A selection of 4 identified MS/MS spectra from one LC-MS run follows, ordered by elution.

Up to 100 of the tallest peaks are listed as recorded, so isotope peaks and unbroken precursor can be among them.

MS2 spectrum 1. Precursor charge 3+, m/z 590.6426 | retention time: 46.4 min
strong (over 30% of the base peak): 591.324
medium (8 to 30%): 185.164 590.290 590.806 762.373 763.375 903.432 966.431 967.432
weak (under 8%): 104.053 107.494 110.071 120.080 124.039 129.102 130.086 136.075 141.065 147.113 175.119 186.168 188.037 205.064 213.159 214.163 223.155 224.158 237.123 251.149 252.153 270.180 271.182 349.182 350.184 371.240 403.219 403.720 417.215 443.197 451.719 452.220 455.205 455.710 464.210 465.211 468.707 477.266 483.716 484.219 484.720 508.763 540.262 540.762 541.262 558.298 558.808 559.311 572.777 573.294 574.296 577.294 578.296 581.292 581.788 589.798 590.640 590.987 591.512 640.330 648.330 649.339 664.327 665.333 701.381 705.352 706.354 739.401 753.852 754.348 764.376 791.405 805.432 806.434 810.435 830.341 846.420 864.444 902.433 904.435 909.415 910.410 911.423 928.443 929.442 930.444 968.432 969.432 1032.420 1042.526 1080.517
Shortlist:
1) KADSVISYTPEAHPVR, fairly high
Fragment matches: 110.071 is H immonium, 136.075 is Y immonium, 175.119 is y1+, 371.240 is y3+, 403.219 is y7++, 403.720 is y7++ iso1, 590.640 is prec+++, 701.381 is b7+, 805.432 is y7+, 806.434 is y7+ iso1, 846.420 is b8-H2O+, 864.444 is b8+
Likely co-fragmented peptide: VIGM[Oxidation]GGALDSSR (2+), giving 213.159 is b2+, 270.180 is b3+, 349.182 is y3+, 417.215 is b4+, 464.210 is y4+, 577.294 is y5+, 648.330 is y6+, 705.352 is y7+, 762.373 is y8+, 966.431 is y10+

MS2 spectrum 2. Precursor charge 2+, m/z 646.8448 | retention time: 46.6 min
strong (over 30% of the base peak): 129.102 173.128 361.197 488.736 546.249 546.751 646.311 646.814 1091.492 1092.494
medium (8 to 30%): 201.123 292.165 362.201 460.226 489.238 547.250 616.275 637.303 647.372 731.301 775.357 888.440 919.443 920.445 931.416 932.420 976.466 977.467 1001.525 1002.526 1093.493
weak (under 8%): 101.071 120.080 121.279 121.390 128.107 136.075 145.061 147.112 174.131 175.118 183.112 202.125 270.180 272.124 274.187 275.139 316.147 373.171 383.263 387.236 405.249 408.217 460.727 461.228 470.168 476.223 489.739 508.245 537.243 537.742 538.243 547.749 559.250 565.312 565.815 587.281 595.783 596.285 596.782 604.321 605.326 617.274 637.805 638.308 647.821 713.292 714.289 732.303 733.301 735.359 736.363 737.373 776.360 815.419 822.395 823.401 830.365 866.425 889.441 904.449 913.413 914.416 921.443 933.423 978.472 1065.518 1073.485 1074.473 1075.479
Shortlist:
1) YKLIEENEVR, fairly high
Fragment matches: 136.075 is Y immonium, 175.118 is y1+, 274.187 is y2+, 275.139 is b2-NH3+, 292.165 is b2+, 387.236 is b3-H2O+, 405.249 is b3+, 565.312 is y9++, 565.815 is y9++ iso1, 775.357 is y6+, 776.360 is y6+ iso1, 888.440 is y7+, 889.441 is y7+ iso1, 1001.525 is y8+, 1002.526 is y8+ iso1

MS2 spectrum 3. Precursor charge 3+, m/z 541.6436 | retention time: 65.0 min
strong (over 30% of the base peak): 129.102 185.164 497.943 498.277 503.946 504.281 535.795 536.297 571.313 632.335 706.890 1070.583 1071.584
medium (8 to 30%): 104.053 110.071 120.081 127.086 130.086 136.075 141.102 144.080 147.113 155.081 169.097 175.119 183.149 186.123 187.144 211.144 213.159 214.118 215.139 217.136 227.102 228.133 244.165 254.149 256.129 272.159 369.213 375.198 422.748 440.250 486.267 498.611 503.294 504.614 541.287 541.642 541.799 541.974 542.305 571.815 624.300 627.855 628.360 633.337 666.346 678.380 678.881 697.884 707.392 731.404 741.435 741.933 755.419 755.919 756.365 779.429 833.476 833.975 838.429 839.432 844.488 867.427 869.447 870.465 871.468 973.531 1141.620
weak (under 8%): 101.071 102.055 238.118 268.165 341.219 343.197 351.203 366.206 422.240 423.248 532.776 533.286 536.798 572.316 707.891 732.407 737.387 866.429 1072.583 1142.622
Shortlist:
1) LPGTLAPELVEKAER, high
Fragment matches: 102.055 is E immonium, 175.119 is y1+, 183.149 is a2+, 211.144 is b2+, 238.118 is internal PGT-H2O, 254.149 is internal GTL-H2O, 256.129 is internal PGT, 268.165 is b3+, 272.159 is internal GTL, 341.219 is a4+, 343.197 is internal GTLA, 351.203 is b4-H2O+, 366.206 is y6++, 369.213 is b4+, 375.198 is y3+, 422.748 is y7++, 423.248 is y7++ iso1, 440.250 is internal PGTLA, 486.267 is y4-NH3+, 503.294 is y4+, 503.946 is y14+++, 504.281 is y14+++ iso1, 504.614 is y14+++ iso2, 535.795 is y9++, 536.297 is y9++ iso1, 536.798 is y9++ iso2, 541.642 is prec+++, 541.974 is prec+++ iso1, 571.313 is y10++, 571.815 is y10++ iso1, 572.316 is y10++ iso2, 627.855 is y11++, 628.360 is y11++ iso1, 632.335 is y5+, 633.337 is y5+ iso1, 678.380 is y12++, 678.881 is y12++ iso1, 697.884 is y13-H2O++, 706.890 is y13++, 707.392 is y13++ iso1, 707.891 is y13++ iso2, 731.404 is y6+, 732.407 is y6+ iso1, 755.419 is y14++, 755.919 is y14++ iso1, 779.429 is b8+, 844.488 is y7+, 973.531 is y8+, 1070.583 is y9+, 1071.584 is y9+ iso1, 1072.583 is y9+ iso2, 1141.620 is y10+, 1142.622 is y10+ iso1

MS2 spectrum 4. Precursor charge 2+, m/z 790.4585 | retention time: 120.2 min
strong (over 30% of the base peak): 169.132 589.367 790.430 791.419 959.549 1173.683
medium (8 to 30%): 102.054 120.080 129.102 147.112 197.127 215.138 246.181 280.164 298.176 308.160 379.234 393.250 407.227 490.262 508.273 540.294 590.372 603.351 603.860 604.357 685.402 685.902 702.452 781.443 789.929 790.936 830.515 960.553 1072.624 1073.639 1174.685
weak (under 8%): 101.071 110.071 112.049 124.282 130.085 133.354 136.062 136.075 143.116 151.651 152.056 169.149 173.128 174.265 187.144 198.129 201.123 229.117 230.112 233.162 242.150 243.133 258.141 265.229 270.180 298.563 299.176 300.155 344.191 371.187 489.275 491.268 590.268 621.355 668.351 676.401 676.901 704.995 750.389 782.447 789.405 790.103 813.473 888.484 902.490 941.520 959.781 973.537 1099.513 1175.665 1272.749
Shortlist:
1) [Gln->pyro-Glu]-QVPVTLEQIPVFVK, high
Fragment matches: 101.071 is Q immonium, 102.054 is E immonium, 120.080 is F immonium, 129.102 is y1-H2O+, 130.085 is y1-NH3+, 147.112 is y1+, 169.132 is internal VP-CO, 173.128 is internal VT-CO, 187.144 is internal TL-CO, 197.127 is internal VP, 198.129 is internal VP iso1, 201.123 is internal VT, 215.138 is internal TL, 242.150 is internal QI, 243.133 is internal LE, 246.181 is y2+, 280.164 is a3+, 298.176 is internal PVT, 299.176 is internal PVT iso1, 308.160 is b3+, 379.234 is a4+, 393.250 is y3+, 407.227 is b4+, 490.262 is b5-H2O+, 491.268 is b5-H2O+ iso1, 508.273 is b5+, 589.367 is y5+, 590.372 is y5+ iso1, 603.351 is b6-H2O+, 604.357 is b6-H2O+ iso1, 621.355 is b6+, 676.401 is y12-H2O++, 676.901 is y12-NH3++, 685.402 is y12++, 685.902 is y12++ iso1, 702.452 is y6+, 750.389 is b7+, 781.443 is prec-H2O++, 813.473 is y7-NH3+, 830.515 is y7+, 959.549 is y8+, 960.553 is y8+ iso1, 973.537 is b9-H2O+, 1072.624 is y9+, 1173.683 is y10+, 1174.685 is y10+ iso1, 1272.749 is y11+

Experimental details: Enzymatic digestion was performed using trypsin. Note that the data were acquired on Orbitrap Exploris 480 with HCD fragmentation.